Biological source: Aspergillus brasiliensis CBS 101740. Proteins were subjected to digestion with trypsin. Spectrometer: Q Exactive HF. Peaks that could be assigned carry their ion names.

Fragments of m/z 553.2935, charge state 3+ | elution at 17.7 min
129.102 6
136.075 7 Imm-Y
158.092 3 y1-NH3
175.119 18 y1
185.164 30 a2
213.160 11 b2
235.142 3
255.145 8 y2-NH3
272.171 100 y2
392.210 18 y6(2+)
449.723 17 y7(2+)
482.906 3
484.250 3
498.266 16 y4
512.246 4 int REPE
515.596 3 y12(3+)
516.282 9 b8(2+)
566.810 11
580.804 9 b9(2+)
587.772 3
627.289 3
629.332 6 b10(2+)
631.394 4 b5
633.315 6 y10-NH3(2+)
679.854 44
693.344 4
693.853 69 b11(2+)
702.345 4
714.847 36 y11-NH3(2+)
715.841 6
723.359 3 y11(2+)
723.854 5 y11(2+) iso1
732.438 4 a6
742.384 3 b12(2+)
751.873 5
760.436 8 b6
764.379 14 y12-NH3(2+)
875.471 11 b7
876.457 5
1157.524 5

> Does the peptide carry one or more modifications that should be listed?
Negative.

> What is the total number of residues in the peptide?
Its length is 13 residues.

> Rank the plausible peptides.
1. LVYVREDREPEPR | firm, 99%